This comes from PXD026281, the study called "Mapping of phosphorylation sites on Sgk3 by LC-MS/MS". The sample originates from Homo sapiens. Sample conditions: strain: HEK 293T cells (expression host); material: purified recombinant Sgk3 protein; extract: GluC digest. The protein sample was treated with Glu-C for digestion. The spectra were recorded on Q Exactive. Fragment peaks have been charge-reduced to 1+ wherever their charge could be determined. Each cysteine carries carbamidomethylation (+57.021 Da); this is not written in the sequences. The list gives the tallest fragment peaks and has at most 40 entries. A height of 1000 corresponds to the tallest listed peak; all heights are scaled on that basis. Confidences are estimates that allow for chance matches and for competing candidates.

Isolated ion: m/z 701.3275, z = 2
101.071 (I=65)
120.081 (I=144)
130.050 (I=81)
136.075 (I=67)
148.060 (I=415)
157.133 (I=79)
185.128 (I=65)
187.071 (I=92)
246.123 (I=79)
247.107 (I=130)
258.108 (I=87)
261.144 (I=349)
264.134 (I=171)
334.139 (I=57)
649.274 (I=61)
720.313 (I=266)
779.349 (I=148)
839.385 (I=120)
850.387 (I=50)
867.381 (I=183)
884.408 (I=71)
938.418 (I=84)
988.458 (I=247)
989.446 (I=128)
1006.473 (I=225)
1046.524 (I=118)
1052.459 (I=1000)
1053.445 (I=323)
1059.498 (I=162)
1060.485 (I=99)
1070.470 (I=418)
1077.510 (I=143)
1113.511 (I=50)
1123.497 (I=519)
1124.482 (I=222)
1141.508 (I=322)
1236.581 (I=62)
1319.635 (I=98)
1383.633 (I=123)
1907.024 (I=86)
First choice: QYAM[+15.9949]RAFADALE
Match confidence: fairly high, 90%
Competing matches: none
Modified residues: oxidation on M4
Calculated monoisotopic mass: 1400.6395 Da
Intensity explained: 80%
Residues whose order the peaks leave open: Q1-F7, A8-D9
Fragment annotation: 101.071 a1, 120.081 immonium F, 130.050 y1-18, 136.075 immonium Y, 148.060 y1, 157.133 int. AL-28, 185.128 int. AL, 187.071 int. AD, 258.108 int. ADA, 261.144 y2, 264.134 a2, 334.139 int. FAD, 649.274 b5-17, 720.313 b6-17, 867.381 b7-17, 884.408 b7, 938.418 b8-17, 1006.473 b9-64, 1046.524 y10-64, 1052.459 b9-18, 1053.445 b9-17, 1070.470 b9, 1077.510 b10-64, 1113.511 a10, 1123.497 b10-18, 1124.482 b10-17, 1141.508 b10, 1236.581 b11-18